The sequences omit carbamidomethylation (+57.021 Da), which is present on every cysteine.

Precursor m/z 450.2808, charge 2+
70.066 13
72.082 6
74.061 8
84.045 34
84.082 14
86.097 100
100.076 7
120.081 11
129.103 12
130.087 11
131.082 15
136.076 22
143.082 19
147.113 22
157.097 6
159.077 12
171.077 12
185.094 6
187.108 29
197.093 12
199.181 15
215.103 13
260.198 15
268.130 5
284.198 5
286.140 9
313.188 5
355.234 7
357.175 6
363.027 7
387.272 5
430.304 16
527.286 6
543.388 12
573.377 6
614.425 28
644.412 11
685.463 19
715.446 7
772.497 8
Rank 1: [Delta:H(2)C(2)]-TSAALGLLK
Certainty: 0.85
Next best: nothing close
Modifications: an acetaldehyde adduct on the N-terminus
Theoretical neutral mass: 898.5488 Da
Intensity explained: 72%
Bond coverage: 8 of 8
Measured neutral mass: 898.547 Da
Order not shown by the fragments: none
Fragment annotation: 86.10 (immonium L/I), 187.11 (a2), 614.43 (y6), 147.11 (y1), 143.08 (internal AA), 685.46 (y7), 430.30 (y4), 260.20 (y2), 131.08 (internal SA-28), 84.08 (immonium K-17), 215.10 (b2), 543.39 (y5), 129.10 (y1-18), 197.09 (b2-18), 159.08 (internal SA), 130.09 (y1-17), 286.14 (b3), 772.50 (y8), 74.06 (immonium T), 100.08 (a1), 355.23 (internal ALGL), 357.18 (b4), 527.29 (b6), 313.19 (internal AALG), 268.13 (b3-18), 284.20 (internal LGL)

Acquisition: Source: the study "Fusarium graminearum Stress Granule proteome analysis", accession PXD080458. The sample was sourced from Fusarium graminearum. Sample details: extract: stress granule-enriched fraction. The digestion used trypsin. Spectra were acquired on Q Exactive.